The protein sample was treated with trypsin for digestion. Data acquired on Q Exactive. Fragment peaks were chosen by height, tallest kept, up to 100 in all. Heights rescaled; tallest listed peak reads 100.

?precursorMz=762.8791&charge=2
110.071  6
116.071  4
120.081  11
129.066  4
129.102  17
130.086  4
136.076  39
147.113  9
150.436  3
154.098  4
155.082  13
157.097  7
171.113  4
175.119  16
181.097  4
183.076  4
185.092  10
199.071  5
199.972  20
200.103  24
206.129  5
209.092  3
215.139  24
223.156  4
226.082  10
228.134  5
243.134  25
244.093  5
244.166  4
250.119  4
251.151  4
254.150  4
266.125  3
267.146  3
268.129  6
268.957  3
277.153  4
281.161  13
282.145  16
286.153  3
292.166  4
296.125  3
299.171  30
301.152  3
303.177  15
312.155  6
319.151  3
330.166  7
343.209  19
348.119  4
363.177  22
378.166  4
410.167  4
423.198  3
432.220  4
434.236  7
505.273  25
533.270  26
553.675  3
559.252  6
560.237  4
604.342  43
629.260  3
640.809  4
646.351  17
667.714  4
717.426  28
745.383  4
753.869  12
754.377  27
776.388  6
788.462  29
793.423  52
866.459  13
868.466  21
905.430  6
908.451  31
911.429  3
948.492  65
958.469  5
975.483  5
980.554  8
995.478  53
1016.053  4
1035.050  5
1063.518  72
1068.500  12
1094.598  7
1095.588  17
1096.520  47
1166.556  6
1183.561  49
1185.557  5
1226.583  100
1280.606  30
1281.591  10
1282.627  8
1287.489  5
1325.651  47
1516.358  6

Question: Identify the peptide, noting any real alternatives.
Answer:
* QAVYDC[+57.0215]AIVAGTTR [0.99]

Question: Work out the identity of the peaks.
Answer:
ion	m/z
AG internal	129.066
Y immonium	136.076
AV internal	171.113
y1	175.119
b2-NH3	183.076
b2	200.103
VAG internal	228.134
b3-H2O	281.161
b3-NH3	282.145
b3	299.171
VYD internal	378.166
y4	434.236
y5	505.273
b5-H2O	559.252
b5-NH3	560.237
y6	604.342
y7	717.426
parent-H2O 2+	753.869
y8	788.462
y9	948.492
y10	1063.518
y11	1226.583
y12	1325.651
Probable co-eluting peptide: ENPSTSDFLTEQR [z=2] - b2 244.093, y2 303.177, y3 432.220, y4 533.270, y5 646.351, y6 793.423, y7 908.451, y8 995.478, y10 1183.561, y11 1280.606